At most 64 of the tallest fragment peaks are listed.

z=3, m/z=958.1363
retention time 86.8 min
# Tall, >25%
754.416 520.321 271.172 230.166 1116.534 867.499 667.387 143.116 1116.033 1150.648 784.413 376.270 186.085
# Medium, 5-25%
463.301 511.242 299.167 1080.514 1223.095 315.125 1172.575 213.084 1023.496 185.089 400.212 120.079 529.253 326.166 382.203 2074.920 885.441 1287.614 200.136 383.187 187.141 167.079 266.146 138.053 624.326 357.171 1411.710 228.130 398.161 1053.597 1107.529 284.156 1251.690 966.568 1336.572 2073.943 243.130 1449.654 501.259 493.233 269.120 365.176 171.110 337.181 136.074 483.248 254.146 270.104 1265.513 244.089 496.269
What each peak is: 120.079 imm F, 143.116 internal-GI-CO, 167.079 internal-PS-H2O, 171.110 internal-GI, 185.089 internal-PS, 186.085 b3, 228.130 internal-GGI, 230.166 intact tag, 243.130 internal-IE, 244.089 internal-NE, 266.146 internal-PSV-H2O, 271.172 a4, 284.156 internal-PSV, 299.167 b4, 315.125 internal-ANE, 357.171 internal-GGIE, 376.270 y1, 400.212 internal-TIAN, 463.301 y2, 501.259 a6, 511.242 b6-H2O, 520.321 y3, 529.253 b6, 624.326 b7-H2O, 667.387 y4, 754.416 y5, 784.413 y12^2, 867.499 y6, 885.441 y14^2, 966.568 y7, 1023.496 y16^2, 1053.597 y8, 1080.514 y17^2, 1107.529 y18-NH3^2, 1116.033 y18^2, 1116.534 y18^2 iso1, 1150.648 y9, 1172.575 y19^2, 1223.095 y20^2, 1251.690 y10, 1287.614 y21^2, 1411.710 y11
Peptide call: AGGIETIANEFSDRC(cam)TPSVISFGSK(tmt)
Confidence: very strong, 99%
Other contenders: none in contention
Chemical formula: C121[13C]4H199N32[15N]O42S
Theoretical neutral mass: 2871.4276 Da
Share of listed intensity explained: 85%
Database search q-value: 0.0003
Source protein: Heat shock protein 105 kDa (Hsph1, Q61699)
Measured neutral mass: 2871.387 Da

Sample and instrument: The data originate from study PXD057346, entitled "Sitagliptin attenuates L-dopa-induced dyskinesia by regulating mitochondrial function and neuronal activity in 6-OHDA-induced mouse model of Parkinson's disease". The specimen is from Mus musculus. Sample conditions: run type: fraction series; material: striatum; mixed conditions: vehicle + L-dopa and sitagliptin + L-dopa; fraction: fraction 01. The peptides result from digestion with trypsin. Peptides were fragmented with HCD and the spectra were recorded on Orbitrap Exploris 240.